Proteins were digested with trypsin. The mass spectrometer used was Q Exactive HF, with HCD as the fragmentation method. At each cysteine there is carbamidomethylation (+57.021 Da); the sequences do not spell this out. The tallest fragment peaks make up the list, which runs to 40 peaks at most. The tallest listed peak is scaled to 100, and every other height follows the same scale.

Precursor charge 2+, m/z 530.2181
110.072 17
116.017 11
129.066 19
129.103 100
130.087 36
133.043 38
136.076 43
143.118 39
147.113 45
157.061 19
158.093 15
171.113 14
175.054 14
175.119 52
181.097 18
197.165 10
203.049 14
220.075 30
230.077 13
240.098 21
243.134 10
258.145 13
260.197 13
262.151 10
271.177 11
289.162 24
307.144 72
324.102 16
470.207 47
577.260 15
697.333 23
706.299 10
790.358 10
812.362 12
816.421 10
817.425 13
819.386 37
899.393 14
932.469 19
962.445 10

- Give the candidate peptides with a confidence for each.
  CSDGGIYCK
Est. probability: 0.99
Other candidates: n/a

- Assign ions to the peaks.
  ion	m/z
y(1)-H2O	129.103
y(1)-NH3	130.087
a(1)	133.043
immonium Y	136.076
y(1)	147.113
a(2)	220.075
internal DGG	230.077
y(2)	307.144
y(3)	470.207
y(6)	697.333
y(7)	812.362
y(8)	899.393

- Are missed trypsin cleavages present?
  The peptide contains none.

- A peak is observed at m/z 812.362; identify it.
  The peak at m/z 812.362 is assigned to y(7), which represents the last 7 residues (DGGIYCK), charge 1+.

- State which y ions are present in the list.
  y1, y2, y3, y6, y7 and y8.

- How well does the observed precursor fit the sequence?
  With a calculated m/z of 530.2153, the error comes to +5.2 ppm.